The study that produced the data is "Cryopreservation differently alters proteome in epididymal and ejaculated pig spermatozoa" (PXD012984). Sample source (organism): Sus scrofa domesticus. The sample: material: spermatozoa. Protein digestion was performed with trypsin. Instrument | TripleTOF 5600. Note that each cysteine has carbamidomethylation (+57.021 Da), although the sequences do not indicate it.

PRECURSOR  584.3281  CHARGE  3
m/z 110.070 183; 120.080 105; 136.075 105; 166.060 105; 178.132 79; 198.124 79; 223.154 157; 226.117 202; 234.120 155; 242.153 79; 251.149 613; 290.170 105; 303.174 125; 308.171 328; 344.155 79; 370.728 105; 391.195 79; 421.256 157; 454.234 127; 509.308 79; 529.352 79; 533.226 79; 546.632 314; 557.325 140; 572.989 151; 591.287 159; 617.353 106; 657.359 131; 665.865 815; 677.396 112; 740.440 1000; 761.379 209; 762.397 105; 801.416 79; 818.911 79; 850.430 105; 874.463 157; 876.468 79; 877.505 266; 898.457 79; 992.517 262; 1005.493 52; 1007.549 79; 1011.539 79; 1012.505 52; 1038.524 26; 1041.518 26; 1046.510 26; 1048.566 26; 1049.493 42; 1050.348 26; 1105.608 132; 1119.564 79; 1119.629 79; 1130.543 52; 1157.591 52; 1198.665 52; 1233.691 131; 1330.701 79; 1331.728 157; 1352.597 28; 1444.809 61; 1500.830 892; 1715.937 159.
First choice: LHGLPQLDHPNLIQR, 99%
Theoretical neutral mass: 1749.9638 Da; Precursor error: -0.8 ppm; Share of listed intensity explained: 65%; Backbone bonds with an ion: 11 of 14; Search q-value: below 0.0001; Precursor neutral mass: 1749.962 Da; Residues whose order the peaks leave open: P10-N11, Q14-R15
Fragment assignments:
immonium H: 110.070
internal PQ-CO: 198.124
a(2): 223.154
internal PQ: 226.117
b(2): 251.149
y(2): 303.174
b(3): 308.171
y(6)++: 370.728
b(4): 421.256
y(4): 529.352
y(14)+++: 546.632
internal PQLDH: 591.287
y(11)-NH3++: 657.359
y(11)++: 665.865
y(6): 740.440
b(8): 874.463
y(7): 877.505
y(8): 992.517
b(9): 1011.539
y(9): 1105.608
y(10): 1233.691
y(11): 1330.701
y(13): 1500.830